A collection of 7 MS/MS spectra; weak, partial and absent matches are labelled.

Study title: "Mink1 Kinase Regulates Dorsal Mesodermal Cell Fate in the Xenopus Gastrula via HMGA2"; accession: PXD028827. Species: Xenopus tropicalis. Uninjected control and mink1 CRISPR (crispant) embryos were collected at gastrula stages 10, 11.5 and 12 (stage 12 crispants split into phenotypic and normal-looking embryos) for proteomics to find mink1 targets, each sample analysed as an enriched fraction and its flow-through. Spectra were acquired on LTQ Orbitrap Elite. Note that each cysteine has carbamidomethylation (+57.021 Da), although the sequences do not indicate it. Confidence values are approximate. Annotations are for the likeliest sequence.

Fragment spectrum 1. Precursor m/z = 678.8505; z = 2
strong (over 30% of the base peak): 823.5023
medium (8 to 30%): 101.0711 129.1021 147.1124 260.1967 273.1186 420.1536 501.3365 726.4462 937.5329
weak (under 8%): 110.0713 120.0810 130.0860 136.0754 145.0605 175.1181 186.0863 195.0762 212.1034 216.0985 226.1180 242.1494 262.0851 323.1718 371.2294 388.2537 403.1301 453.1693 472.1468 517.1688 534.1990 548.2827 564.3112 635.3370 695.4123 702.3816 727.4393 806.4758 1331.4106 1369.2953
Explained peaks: {"823.5023": "y_7", "273.1186": "b_3", "101.0711": "imm Q", "726.4462": "y_6", "129.1021": "y_1-H2O", "420.1536": "b_4", "937.5329": "y_8", "260.1967": "y_2", "147.1124": "y_1", "501.3365": "y_4", "262.0851": "M[Oxidation]N internal", "388.2537": "y_3", "564.3112": "PPQIQ internal", "517.1688": "b_5-NH3", "130.0860": "y_1-NH3", "145.0605": "b_2", "323.1718": "PPQ internal", "242.1494": "QI internal", "212.1034": "NP internal", "635.3370": "y_11 2+", "403.1301": "b_4-NH3", "534.1990": "b_5", "371.2294": "y_3-NH3", "186.0863": "GQ internal", "226.1180": "PQ internal", "727.4393": "y_6 isotope", "806.4758": "y_7-NH3"}
Putative peptide: SGQM[Oxidation]NPPQIQLK
Reliability: firm
Chemical formula: C57H97N17O19S; Matched intensity: 86%

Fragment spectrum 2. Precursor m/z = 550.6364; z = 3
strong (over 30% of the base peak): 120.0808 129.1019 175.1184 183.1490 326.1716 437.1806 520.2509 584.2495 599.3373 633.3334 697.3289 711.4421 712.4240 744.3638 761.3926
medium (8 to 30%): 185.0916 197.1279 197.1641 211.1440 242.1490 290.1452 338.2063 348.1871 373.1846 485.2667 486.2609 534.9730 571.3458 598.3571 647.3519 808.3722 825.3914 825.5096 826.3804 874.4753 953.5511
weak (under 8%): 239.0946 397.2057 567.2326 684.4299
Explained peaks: {"584.2495": "y_4", "520.2509": "y_4-CH4SO", "633.3334": "y_5-CH4SO", "712.4240": "b_6", "120.0808": "imm F", "697.3289": "y_5", "175.1184": "y_1", "599.3373": "b_5", "761.3926": "y_12 2+", "437.1806": "y_3", "242.1490": "LQ internal", "647.3519": "y_10 2+", "598.3571": "b_10-H2O 2+", "825.5096": "b_7", "825.3914": "y_6", "373.1846": "y_3-CH4SO", "290.1452": "y_2", "485.2667": "Q[Deamidated]EIL internal", "808.3722": "y_6-NH3", "874.4753": "y_7-CH4SO", "486.2609": "b_4", "571.3458": "a_5", "211.1440": "b_2-NH3", "953.5511": "b_8", "567.2326": "y_4-NH3", "684.4299": "a_6"}
Putative peptide: KVQ[Deamidated]EILLQIFM[Oxidation]DR
Reliability: firm
Chemical formula: C74H124N18O22S; Matched intensity: 77%

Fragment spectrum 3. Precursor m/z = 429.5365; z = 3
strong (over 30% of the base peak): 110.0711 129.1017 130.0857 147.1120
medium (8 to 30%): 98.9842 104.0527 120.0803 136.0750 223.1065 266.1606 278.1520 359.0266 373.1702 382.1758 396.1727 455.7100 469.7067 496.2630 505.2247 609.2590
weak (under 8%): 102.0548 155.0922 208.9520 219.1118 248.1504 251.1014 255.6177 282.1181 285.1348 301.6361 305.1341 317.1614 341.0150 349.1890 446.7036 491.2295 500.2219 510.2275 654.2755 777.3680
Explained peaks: {"110.0711": "imm H", "129.1017": "y_1-H2O", "130.0857": "y_1-NH3", "147.1120": "y_1", "396.1727": "b_7 2+", "120.0803": "imm F", "505.2247": "b_9 2+", "469.7067": "b_8 2+", "278.1520": "y_2", "104.0527": "imm M", "373.1702": "KEN[Deamidated] internal", "266.1606": "b_2", "317.1614": "y_5 2+", "777.3680": "y_7", "219.1118": "FA internal", "349.1890": "y_3", "102.0548": "imm E", "255.6177": "b_4 2+", "285.1348": "HF internal", "248.1504": "b_2-H2O", "510.2275": "b_4", "282.1181": "GSH internal", "446.7036": "y_8 2+", "654.2755": "b_6"}
Putative peptide: HKEN[Deamidated]GSHFAMK
Reliability: firm
Chemical formula: C55H83N17O17S; Matched intensity: 70%

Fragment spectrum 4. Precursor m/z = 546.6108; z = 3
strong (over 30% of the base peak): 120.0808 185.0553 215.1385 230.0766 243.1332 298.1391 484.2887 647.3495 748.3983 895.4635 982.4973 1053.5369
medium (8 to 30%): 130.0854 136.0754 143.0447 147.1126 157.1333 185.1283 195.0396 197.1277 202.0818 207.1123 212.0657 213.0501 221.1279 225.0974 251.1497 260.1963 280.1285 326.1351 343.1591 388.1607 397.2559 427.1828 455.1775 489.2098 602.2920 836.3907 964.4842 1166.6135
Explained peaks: {"230.0766": "b_2", "748.3983": "y_6", "120.0808": "imm F", "982.4973": "y_8", "647.3495": "y_5", "215.1385": "LQ[Deamidated]-CO internal", "243.1332": "LQ[Deamidated] internal", "1053.5369": "y_9", "895.4635": "y_7", "484.2887": "y_4", "157.1333": "LA-CO internal", "213.0501": "b_2-NH3", "136.0754": "imm Y", "397.2559": "y_3", "202.0818": "a_2", "212.0657": "b_2-H2O", "185.1283": "LA internal", "388.1607": "YSH internal", "147.1126": "y_1", "260.1963": "y_2", "343.1591": "b_3", "489.2098": "TYSH internal", "225.0974": "SH internal", "455.1775": "b_4-NH3", "251.1497": "HI internal", "1166.6135": "y_10", "964.4842": "y_8-H2O", "326.1351": "b_3-NH3", "130.0854": "y_1-NH3"}
Putative peptide: DNLQ[Deamidated]LASFTYSHIK
Reliability: firm
Chemical formula: C74H112N18O24; Matched intensity: 78%

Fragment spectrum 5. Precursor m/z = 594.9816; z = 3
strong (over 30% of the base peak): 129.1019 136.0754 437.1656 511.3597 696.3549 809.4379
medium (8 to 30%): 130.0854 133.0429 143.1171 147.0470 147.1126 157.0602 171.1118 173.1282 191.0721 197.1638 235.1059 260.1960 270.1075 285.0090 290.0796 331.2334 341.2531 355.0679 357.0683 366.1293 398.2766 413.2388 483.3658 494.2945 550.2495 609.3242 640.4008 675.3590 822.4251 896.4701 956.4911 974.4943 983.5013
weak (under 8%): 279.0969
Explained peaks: {"696.3549": "y_6", "129.1019": "y_1-H2O", "511.3597": "b_5", "437.1656": "SDYA internal", "809.4379": "y_7", "136.0754": "imm Y", "494.2945": "y_4", "640.4008": "b_6", "896.4701": "y_8", "133.0429": "imm C(cam)", "260.1960": "y_2", "147.1126": "y_1", "366.1293": "SDY internal", "983.5013": "y_9", "331.2334": "y_3", "341.2531": "b_3", "974.4943": "b_9", "956.4911": "b_9-H2O", "483.3658": "a_5", "143.1171": "IG-CO internal", "398.2766": "b_4", "171.1118": "IG internal", "235.1059": "YA internal", "290.0796": "EC internal", "609.3242": "y_5", "130.0854": "y_1-NH3", "413.2388": "IGIE internal", "279.0969": "DY internal"}
Putative peptide: KVIGIECSSISDYAIK
Reliability: firm
Chemical formula: C78H131N19O26S; Matched intensity: 80%; Species: Xenopus tropicalis

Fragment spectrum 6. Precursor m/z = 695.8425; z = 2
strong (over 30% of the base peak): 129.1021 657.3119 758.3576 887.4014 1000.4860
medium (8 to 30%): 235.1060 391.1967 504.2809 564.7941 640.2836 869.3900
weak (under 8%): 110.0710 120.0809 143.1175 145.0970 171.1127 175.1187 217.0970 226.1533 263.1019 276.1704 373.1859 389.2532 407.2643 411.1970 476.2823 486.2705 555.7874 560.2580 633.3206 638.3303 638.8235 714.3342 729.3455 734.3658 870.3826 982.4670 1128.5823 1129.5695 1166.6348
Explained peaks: {"887.4014": "y_7", "657.3119": "y_5", "1000.4860": "y_8", "758.3576": "y_6", "504.2809": "b_4", "564.7941": "y_9 2+", "869.3900": "y_7-H2O", "640.2836": "y_5-NH3", "235.1060": "a_2", "391.1967": "b_3", "486.2705": "b_4-H2O", "276.1704": "FK internal", "175.1187": "y_1", "560.2580": "y_4", "633.3206": "b_5", "263.1019": "b_2", "373.1859": "b_3-H2O", "870.3826": "y_7-NH3", "389.2532": "FKI internal", "734.3658": "b_6", "120.0809": "imm F", "982.4670": "y_8-H2O", "476.2823": "a_4", "555.7874": "y_9-H2O 2+", "1128.5823": "y_9", "638.3303": "y_10 2+", "638.8235": "y_10 2+ isotope", "1129.5695": "y_9 isotope"}
Putative peptide: N[Deamidated]FKIETPPCQR
Reliability: firm
Chemical formula: C60H95N17O19S; Matched intensity: 72%

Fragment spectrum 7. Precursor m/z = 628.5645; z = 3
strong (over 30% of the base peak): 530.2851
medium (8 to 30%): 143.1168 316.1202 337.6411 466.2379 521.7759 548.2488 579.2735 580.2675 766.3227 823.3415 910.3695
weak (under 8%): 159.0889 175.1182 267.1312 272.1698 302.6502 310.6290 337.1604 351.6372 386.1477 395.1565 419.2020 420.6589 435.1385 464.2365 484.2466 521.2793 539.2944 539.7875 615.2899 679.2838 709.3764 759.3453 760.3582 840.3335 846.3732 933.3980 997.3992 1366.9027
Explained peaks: {"823.3415": "y_7", "548.2488": "y_4", "910.3695": "y_8", "766.3227": "y_6", "316.1202": "b_5-H3PO4 2+", "846.3732": "y_8-CH4SO", "464.2365": "b_4-H3PO4", "997.3992": "y_9", "272.1698": "y_2", "933.3980": "y_9-CH4SO", "395.1565": "b_7-H3PO4 2+", "759.3453": "y_7-CH4SO", "615.2899": "y_5-CH4SO", "760.3582": "y_7-CH4SO isotope", "419.2020": "y_3", "435.1385": "b_7-H2O 2+", "679.2838": "y_5", "175.1182": "y_1", "351.6372": "b_6-H3PO4 2+", "484.2466": "y_4-CH4SO"}
Putative peptide: S[Phospho]RTHS[Phospho]ASSSGSMEM[Oxidation]PR
Reliability: tentative
Could also be: SRT[Phospho]HS[Phospho]ASSSGSMEM[Oxidation]PR (speculative)
Species: Xenopus tropicalis